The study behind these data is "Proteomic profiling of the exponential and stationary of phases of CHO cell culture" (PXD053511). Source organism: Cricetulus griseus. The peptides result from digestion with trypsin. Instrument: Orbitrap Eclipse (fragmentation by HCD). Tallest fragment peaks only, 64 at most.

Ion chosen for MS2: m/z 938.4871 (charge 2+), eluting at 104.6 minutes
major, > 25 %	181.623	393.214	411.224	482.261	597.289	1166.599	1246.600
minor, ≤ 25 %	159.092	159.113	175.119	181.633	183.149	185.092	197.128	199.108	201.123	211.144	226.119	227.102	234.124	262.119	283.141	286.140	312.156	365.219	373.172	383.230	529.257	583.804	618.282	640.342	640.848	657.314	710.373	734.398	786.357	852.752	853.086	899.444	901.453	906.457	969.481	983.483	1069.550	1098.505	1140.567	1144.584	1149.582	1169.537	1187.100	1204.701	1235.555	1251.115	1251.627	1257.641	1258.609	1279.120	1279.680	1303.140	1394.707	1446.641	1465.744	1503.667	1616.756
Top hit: (pyro)-QISVADLPGLIEGAHMNK, 0.99
Mods: cyclisation to pyroglutamate on the N-terminus
Monoisotopic mass: 1874.9560 Da
Precursor mass error: +1.9 ppm
Matched intensity: 56%
Backbone bonds with an ion: 10 of 17
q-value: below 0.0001
Precursor neutral mass: 1874.960 Da
Explained peaks: 529.257 (y4), 657.314 (y6), 786.357 (y7), 899.444 (y8), 1069.550 (y10), 1166.599 (y11), 583.804 (y11^2), 1279.680 (y12), 640.342 (y12^2), 1394.707 (y13), 1465.744 (y14), 312.156 (b3), 411.224 (b4), 482.261 (b5), 597.289 (b6), 710.373 (b7), 1149.582 (y11-NH3), 393.214 (b4-H2O), 197.128 (a2), 383.230 (a4), 183.149 (int. LP-CO), 201.123 (int. IS), 211.144 (int. LP), 286.140 (int. VAD), 373.172 (int. SVAD)